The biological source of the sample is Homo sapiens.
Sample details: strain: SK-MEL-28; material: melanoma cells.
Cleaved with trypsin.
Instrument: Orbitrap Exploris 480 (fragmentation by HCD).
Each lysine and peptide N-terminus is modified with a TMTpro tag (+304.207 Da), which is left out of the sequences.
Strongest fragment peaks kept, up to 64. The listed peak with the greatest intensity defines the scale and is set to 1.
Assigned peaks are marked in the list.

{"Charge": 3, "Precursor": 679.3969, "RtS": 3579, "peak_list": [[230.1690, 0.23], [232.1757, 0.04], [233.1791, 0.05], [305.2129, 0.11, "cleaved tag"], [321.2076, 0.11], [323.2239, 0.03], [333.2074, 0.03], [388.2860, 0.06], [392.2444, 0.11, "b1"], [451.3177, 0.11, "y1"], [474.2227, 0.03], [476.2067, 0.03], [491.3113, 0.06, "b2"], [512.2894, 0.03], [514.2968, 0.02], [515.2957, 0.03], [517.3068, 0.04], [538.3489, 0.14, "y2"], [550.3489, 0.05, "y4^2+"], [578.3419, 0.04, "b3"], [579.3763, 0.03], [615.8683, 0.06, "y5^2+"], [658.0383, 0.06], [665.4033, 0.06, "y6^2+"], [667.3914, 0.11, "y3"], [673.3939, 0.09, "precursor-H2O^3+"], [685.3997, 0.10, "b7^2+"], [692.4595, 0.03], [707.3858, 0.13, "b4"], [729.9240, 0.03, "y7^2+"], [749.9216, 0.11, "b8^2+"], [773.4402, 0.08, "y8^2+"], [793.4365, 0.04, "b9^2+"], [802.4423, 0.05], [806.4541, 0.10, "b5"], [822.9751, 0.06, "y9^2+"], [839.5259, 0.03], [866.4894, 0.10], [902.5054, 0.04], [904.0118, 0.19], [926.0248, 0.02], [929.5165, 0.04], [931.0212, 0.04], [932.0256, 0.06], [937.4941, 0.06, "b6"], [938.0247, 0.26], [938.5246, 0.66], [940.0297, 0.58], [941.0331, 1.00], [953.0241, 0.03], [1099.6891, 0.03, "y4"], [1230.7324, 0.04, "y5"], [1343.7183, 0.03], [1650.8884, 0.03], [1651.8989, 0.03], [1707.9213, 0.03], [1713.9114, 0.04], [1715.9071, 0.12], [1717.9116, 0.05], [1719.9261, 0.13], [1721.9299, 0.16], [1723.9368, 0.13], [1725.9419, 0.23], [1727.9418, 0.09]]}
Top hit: SVSEVMKESK
Probability correct: 0.99
Modified residues: only the fixed ones; Bond coverage: 9 of 9; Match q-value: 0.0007; Protein: MICOS complex subunit MIC60 (IMMT, Q16891); Residues: 113-122; Taxon: Homo sapiens; Termini: one end was not made by the enzyme; Order not shown by the fragments: none